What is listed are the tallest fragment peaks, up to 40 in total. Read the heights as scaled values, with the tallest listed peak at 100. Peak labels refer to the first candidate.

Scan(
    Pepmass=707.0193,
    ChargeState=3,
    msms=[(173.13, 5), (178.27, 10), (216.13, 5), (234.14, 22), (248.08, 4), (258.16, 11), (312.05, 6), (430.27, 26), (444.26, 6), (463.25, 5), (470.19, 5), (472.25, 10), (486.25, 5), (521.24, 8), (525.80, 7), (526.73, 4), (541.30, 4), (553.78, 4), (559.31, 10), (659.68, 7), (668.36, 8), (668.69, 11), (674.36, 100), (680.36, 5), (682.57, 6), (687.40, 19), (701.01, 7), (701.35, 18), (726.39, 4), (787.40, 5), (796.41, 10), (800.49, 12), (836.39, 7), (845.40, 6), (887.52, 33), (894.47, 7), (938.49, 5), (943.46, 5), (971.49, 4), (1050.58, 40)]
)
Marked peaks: y2-H2O (216.13), y2 (234.14), b2 (258.16), y4 (430.27), y8^2 (444.26), b8-NH3^2 (470.19), b9-H3PO4^2 (486.25), y9^2 (525.80), b9-NH3^2 (526.73), y5-H2O (541.30), y5 (559.31), p-H3PO4^3 (674.36), y6 (687.40), p-H2O^3 (701.01), p-NH3^3 (701.35), y13^2 (726.39), b14-H3PO4^2 (796.41), y7 (800.49), b14-H2O^2 (836.39), b14^2 (845.40), y8 (887.52), b16-H3PO4^2 (894.47), b16^2 (943.46), b9-H3PO4 (971.49), y9 (1050.58)
Possible identities:
1. RTS(ph)KDSNSLYSLKEPVSK (confidence 70%)
2. RTSKDS(ph)NSLYSLKEPVSK (confidence 10%)
3. RTSKDSNS(ph)LYSLKEPVSK (confidence 10%)
4. RT(ph)SKDSNSLYSLKEPVSK (confidence 5%)
Same sequence; the site is what is uncertain.

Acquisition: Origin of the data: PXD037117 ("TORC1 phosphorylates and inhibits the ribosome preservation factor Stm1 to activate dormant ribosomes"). The study's record names Saccharomyces cerevisiae and Homo sapiens. Sample conditions: extract: phosphopeptides (Fe(III)-IMAC enrichment). Instrument used: Orbitrap Fusion Lumos.